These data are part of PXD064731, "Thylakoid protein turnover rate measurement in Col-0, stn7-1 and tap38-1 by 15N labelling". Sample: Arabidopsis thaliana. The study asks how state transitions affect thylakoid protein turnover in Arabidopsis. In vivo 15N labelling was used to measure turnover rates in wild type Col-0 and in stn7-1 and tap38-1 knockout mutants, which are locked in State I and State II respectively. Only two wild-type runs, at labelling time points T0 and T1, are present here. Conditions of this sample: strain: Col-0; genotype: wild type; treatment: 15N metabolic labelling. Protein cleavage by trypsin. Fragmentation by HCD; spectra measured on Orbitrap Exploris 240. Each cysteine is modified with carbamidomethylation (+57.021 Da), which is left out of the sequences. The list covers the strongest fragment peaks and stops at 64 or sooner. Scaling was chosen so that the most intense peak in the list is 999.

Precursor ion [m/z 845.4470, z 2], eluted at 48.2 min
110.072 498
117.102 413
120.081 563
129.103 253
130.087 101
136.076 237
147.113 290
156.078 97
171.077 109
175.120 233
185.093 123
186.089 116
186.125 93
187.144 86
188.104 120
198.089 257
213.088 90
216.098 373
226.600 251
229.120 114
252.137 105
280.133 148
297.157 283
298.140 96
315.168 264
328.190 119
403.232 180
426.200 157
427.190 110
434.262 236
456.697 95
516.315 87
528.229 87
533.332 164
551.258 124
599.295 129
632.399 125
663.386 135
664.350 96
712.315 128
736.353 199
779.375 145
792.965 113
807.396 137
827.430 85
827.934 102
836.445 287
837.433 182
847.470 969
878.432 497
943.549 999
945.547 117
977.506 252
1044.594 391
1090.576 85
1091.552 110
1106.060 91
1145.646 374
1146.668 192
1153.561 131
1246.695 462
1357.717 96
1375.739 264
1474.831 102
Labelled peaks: y1-H2O = 129.10 | y1-NH3 = 130.09 | y1 = 147.11 | a2 = 188.10 | b2-H2O = 198.09 | b2 = 216.10 | int VE = 229.12 | b3-H2O = 297.16 | b3-NH3 = 298.14 | b3 = 315.17 | b4-H2O = 426.20 | y4 = 434.26 | b5-NH3 = 528.23 | y5 = 533.33 | y6 = 632.40 | prec-H2O^2+ = 836.45 | y9 = 943.55 | y10 = 1044.59 | y11 = 1145.65 | y12 = 1246.70 | y13-H2O = 1357.72 | y13 = 1375.74
Putative IDs: {"QSVETTTPVDVVSSLK": "99%"}
Chemical formula: C72H124N18O28; Calculated monoisotopic mass: 1688.8832 Da; Precursor mass error: -2.2 ppm; Share of listed intensity explained: 42%; Bonds covered: 10 of 15; Measured neutral mass: 1688.879 Da; Order not fixed by the main ion series: Q1-S2, P8-D10, S13-L15